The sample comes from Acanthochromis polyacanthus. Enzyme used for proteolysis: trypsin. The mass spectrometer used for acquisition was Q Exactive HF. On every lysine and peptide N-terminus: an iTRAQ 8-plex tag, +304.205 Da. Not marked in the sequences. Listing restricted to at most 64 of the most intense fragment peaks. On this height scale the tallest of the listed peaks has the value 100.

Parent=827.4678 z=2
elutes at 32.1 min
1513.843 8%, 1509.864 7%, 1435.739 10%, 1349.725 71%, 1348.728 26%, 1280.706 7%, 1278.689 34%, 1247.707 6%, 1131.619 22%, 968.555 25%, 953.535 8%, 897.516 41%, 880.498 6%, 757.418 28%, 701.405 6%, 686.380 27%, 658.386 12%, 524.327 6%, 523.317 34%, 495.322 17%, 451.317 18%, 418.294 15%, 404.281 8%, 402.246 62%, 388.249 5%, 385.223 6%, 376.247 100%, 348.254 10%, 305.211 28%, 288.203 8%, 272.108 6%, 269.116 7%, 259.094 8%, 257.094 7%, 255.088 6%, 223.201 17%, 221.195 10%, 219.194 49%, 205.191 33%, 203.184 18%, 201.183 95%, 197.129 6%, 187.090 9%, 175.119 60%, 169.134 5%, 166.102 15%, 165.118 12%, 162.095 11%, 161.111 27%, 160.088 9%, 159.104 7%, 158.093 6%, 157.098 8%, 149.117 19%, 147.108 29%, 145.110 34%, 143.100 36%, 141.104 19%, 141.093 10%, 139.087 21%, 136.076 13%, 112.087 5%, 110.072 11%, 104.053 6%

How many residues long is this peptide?
12 residues.

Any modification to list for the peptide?
None to report.

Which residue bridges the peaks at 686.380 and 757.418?
That is a gap of 71.038, so it matches alanine (A) (residue mass 71.037).

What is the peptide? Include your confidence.
AFYAPVLADNLR
Match confidence: 99%

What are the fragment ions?
376.25 b1 | 1349.73 b10-NH3 | 402.25 y3 | 175.12 y1 | 897.52 y8 | 1278.69 y11 | 523.32 b2 | 757.42 b4 | 305.21 tag ion | 686.38 b3 | 1348.73 b10-H2O | 968.56 y9 | 1131.62 y10 | 495.32 a2 | 136.08 imm Y | 658.39 a3 | 348.25 a1 | 288.20 y2 | 953.54 b6 | 385.22 y3-NH3 | 158.09 y1-NH3 | 880.50 y8-NH3 | 197.13 int PV | 701.41 y6 | 169.13 int PV-CO | 112.09 imm R-NH3

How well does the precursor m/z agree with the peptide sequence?
The m/z should be 827.4669 in theory, so the error is +1.1 ppm.

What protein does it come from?
Solute carrier family 12 member 2-like (A0A3Q1ERY4), residues 755 to 766.

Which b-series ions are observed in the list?
b1, b2, b3, b4 and b6.

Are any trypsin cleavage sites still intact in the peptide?
Count: 0.